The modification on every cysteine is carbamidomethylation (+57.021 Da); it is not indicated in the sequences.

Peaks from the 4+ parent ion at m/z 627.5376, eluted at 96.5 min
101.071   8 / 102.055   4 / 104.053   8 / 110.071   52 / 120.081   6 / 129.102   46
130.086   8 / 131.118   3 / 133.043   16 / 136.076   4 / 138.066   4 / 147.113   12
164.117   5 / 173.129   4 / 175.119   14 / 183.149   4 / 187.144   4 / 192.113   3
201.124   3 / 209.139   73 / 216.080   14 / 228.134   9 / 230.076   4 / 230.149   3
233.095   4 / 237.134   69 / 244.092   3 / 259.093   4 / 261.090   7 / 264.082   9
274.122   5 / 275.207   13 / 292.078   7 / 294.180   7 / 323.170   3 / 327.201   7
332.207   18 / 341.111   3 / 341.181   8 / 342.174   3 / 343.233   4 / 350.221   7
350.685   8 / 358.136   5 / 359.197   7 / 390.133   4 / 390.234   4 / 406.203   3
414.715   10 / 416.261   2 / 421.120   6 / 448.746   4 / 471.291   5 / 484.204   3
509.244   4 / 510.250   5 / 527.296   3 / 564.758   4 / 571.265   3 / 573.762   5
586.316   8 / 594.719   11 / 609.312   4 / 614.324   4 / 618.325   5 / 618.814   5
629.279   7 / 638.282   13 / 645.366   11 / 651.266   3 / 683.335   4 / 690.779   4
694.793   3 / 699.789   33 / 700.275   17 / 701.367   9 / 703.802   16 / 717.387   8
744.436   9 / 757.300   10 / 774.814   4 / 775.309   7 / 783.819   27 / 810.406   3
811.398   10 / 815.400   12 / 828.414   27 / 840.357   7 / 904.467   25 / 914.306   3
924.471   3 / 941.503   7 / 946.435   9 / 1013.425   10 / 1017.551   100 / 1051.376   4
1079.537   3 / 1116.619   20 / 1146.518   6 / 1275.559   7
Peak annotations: 147.11 is y(1) +K, 275.21 is y(2) +K, 390.23 is y(3) +D, 527.30 is y(4) +H, 614.32 is y(5) +S, 815.40 is y(7) +NS, 946.44 is y(8) +M, 509.24 is y(9)++ +A, 1146.52 is y(10) +E, 573.76 is y(10)++, 1275.56 is y(11) +E, 638.28 is y(11)++, 703.80 is y(12)++ +M, 783.82 is y(13)++ +C, 840.36 is y(14)++ +L, 230.15 is b(2) +KT, 343.23 is b(3) +L, 471.29 is b(4) +Q, 586.32 is b(5) +D, 350.69 is b(6)++ +N, 828.41 is b(7) +Q, 414.72 is b(7)++, 941.50 is b(8) +L, 129.10 is y(1)-H2O, 130.09 is y(1)-NH3, 564.76 is y(10)-H2O++, 629.28 is y(11)-H2O++, 694.79 is y(12)-H2O++, 774.81 is y(13)-H2O++, 775.31 is y(13)-NH3++, 683.34 is b(6)-NH3, 342.17 is b(6)-NH3++, 810.41 is b(7)-H2O, 811.40 is b(7)-NH3, 406.20 is b(7)-NH3++, 924.47 is b(8)-NH3, 358.14 is int QDN, 390.13 is int MEE, 421.12 is int CME, 101.07 is imm. Q, 102.06 is imm. E, 104.05 is imm. M, 110.07 is imm. H, 133.04 is imm. C(cam)
Proposed sequence: KTLQDNQLCMEEAMNSSHDKK (confidence 0.99)
Calculated monoisotopic mass: 2506.1250 Da | Share of listed intensity explained: 40% | From protein: Polyamine-modulated factor 1-binding protein 1 (PMFBP1, Q8TBY8) | Location: 38-58 | Measured neutral mass: 2506.121 Da

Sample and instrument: The sample material stems from Homo sapiens. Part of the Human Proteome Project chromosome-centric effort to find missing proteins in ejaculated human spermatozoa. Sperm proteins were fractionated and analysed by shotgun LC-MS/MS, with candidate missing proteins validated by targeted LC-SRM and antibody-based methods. Sample conditions: material: ejaculated spermatozoa. Digestion of the proteins employed trypsin. Fragmentation: HCD.